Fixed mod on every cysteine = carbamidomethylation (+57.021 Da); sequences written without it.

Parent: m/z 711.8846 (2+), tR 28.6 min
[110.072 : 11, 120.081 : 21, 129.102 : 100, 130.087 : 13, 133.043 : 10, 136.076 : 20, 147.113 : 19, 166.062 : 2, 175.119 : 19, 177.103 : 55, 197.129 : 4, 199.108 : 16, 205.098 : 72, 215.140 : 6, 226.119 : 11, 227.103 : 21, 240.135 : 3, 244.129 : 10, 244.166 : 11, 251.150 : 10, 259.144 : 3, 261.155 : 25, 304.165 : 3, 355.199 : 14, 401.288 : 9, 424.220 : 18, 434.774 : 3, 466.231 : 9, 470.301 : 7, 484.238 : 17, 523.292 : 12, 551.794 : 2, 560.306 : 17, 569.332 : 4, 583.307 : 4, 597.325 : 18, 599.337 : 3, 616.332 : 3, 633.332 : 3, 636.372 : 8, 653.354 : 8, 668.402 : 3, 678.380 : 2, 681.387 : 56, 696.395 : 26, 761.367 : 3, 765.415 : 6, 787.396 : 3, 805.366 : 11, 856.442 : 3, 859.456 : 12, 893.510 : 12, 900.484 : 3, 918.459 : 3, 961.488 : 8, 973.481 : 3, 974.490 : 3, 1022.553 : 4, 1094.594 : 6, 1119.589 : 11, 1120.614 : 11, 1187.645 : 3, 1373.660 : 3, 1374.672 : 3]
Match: GFVPQ(deam)KEIVYNK
Estimated confidence: confident
Other possibilities: none close
PTMs: deamidation on Q5 | Theoretical neutral mass: 1421.7555 Da | Mass error: -0.6 ppm | Protein: Proteasome activator complex subunit 4 (PSME4, Q14997) | Organism: Homo sapiens | Measured neutral mass: 1421.755 Da
Fragment matches:
120.081,F immonium
129.102,y1-H2O
130.087,y1-NH3
136.076,Y immonium
147.113,y1
177.103,a2
197.129,int. VP
199.108,int. PQ(deam)-CO
205.098,b2
227.103,int. PQ(deam)
244.129,y2-NH3
261.155,y2
304.165,b3
355.199,int. PQ(deam)K
424.220,y3
470.301,int. KEIV
484.238,int. PQ(deam)KE
523.292,y4
551.794,y9-NH3²⁺
560.306,y9²⁺
597.325,int. PQ(deam)KEI
636.372,y5
696.395,int. PQ(deam)KEIV
765.415,y6
787.396,b7
893.510,y7
900.484,b8
1022.553,y8

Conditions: The origin of the sample is Homo sapiens. The sample: material: ejaculated spermatozoa. Protein cleavage by trypsin. Fragmentation type: HCD.